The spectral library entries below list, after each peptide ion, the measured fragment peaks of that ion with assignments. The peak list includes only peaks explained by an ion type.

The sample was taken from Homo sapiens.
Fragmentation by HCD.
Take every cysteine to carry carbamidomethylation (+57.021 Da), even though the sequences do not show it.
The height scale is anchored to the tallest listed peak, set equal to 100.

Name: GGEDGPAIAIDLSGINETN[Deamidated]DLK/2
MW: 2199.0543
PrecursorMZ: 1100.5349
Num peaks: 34
169.097 4 internal PA
226.118 3 internal GPA
229.119 4 internal ID
244.091 4 b3
260.197 13 y2
270.109 4 internal DGP
282.182 5 internal PAI
300.153 4 internal AID
339.205 5 internal GPAI
341.145 7 internal DGPA
375.224 5 y3
490.252 13 y4
566.218 20 b7-H2O
584.223 20 b7
591.287 21 y5
669.320 16 a8
679.305 12 b8-H2O
697.313 26 b8
720.348 17 y6
750.339 6 b9-H2O
768.352 16 b9
834.387 41 y7
881.436 4 b10
947.461 5 y8
996.459 11 b11
1004.487 33 y9
1091.524 35 y10
1204.610 22 y11
1319.632 49 y12
1366.689 5 b15
1432.723 42 y13
1486.727 6 y14-NH3
1503.752 100 y14
1616.847 25 y15
Conf.: probable
Next best: GGEDGPAIAIDLSGIN[Deamidated]ETNDLK (outside chance)